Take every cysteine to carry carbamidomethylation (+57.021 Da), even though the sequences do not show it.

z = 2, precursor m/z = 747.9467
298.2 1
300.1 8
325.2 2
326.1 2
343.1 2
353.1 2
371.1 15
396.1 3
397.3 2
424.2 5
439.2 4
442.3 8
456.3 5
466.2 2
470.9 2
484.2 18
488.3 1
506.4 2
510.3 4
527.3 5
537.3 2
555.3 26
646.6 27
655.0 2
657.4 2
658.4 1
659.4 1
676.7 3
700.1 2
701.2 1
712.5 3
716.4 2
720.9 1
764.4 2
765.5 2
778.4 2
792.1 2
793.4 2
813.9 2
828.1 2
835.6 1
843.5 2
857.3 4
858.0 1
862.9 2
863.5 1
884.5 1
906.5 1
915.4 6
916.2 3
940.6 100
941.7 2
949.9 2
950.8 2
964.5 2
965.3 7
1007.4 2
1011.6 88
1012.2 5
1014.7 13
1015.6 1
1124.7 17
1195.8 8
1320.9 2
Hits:
* ADIAIAPLT(fo)ITLVR [85%]
Mods: formylation on T9 | Formula: C68H119N17O20 | Error: -1.9 ppm | Cleavages seen: 7 of 13 | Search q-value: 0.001
Labelled peaks:
940.6: y8
1011.6: y9
555.3: b6
484.2: b5
1124.7: y10
371.1: b4
300.1: b3
1195.8: y11
456.3: a5
527.3: a6
655.0: y12^2
537.3: b6-H2O
466.2: b5-H2O
1007.4: b10
843.5: y7
941.7: y8 isotope
488.3: y4

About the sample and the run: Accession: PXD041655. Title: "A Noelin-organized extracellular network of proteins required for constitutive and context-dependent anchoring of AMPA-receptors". Organisms in this study: Mus musculus and Rattus norvegicus. Proteins were cut into peptides with trypsin. Precursors were fragmented using CID. Fragment m/z values are accurate only to about 0.5.